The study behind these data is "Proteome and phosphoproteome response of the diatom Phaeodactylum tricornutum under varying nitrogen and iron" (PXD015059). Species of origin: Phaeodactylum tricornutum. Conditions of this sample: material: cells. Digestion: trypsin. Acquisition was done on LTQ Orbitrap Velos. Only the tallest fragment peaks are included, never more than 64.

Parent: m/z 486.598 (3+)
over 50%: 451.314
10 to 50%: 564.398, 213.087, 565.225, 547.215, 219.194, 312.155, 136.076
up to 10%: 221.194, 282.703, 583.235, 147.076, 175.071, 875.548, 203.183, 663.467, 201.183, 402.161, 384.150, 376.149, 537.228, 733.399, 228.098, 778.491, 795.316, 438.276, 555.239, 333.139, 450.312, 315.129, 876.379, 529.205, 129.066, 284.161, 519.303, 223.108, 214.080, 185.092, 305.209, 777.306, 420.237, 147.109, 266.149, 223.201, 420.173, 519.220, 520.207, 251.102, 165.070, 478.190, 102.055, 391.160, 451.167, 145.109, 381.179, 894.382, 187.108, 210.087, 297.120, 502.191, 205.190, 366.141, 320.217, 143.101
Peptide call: SSGTSYPDVLK[iTRAQ8plex], probability 0.99
PTMs: an iTRAQ 8-plex tag on K11 | Calculated monoisotopic mass: 1456.7716 Da | From protein: Serine protease 1 (PRSS1, P00760) | Residues: 149-159 | Taxon: Bos taurus | Neutral mass: 1456.772 Da | Residues whose order the peaks leave open: G3-T4
Annotated peaks: 136.076 is immonium Y, 147.076 is a2, 175.071 is b2, 185.092 is internal PD-CO, 213.087 is internal PD, 214.080 is b3-H2O, 223.108 is internal SY-CO, 251.102 is internal SY, 282.703 is y2^2, 305.209 is intact tag, 312.155 is internal PDV, 315.129 is b4-H2O, 333.139 is b4, 376.149 is internal YPD, 402.161 is b5-H2O, 420.173 is b5, 438.276 is y5^2, 451.314 is y1, 555.239 is a6, 564.398 is y2, 565.225 is b6-H2O, 583.235 is b6, 663.467 is y3, 777.306 is b8-H2O, 778.491 is y4, 795.316 is b8, 875.548 is y5, 876.379 is b9-H2O, 894.382 is b9